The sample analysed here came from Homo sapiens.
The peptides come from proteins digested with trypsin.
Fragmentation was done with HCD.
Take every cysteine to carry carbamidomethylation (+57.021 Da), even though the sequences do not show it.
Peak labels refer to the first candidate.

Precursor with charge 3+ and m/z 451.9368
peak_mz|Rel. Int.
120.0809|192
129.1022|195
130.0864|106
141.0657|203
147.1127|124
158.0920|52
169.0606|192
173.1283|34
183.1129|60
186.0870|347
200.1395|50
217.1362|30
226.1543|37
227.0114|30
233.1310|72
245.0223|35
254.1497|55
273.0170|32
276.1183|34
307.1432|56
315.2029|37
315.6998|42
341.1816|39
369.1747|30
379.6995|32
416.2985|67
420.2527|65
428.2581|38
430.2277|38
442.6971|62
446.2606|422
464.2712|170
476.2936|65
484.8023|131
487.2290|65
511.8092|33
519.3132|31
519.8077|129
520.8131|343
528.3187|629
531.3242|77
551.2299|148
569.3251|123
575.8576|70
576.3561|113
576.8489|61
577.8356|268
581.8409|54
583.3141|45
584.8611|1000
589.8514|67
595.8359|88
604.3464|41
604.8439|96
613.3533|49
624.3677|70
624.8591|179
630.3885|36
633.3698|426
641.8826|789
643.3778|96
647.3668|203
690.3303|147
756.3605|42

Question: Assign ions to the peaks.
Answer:
m/z 147.1127: y1 +K
m/z 430.2277: y4 +PGE
m/z 428.2581: y7^2+ +LRR
m/z 484.8023: y8^2+ +L
m/z 528.3187: y9^2+ +S
m/z 584.8611: y10^2+ +L
m/z 641.8826: y11^2+ +N
m/z 186.0870: b2 +AN
m/z 604.3464: b11^2+
m/z 129.1022: y1-18
m/z 130.0864: y1-17
m/z 476.2936: y8-17^2+
m/z 519.3132: y9-18^2+
m/z 519.8077: y9-17^2+
m/z 575.8576: y10-18^2+
m/z 633.3698: y11-17^2+
m/z 169.0606: b2-17
m/z 369.1747: b4-17
m/z 595.8359: b11-17^2+
m/z 158.0920: a2
m/z 446.2606: p-17^3+

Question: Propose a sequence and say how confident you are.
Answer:
* ANLSLLRRPGEK - firm

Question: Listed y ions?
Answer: y1, y4, y7, y8, y9, y10 and y11.

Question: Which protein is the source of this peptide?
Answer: Splicing factor, proline- and glutamine-rich (SFPQ, P23246), residues 280 to 291.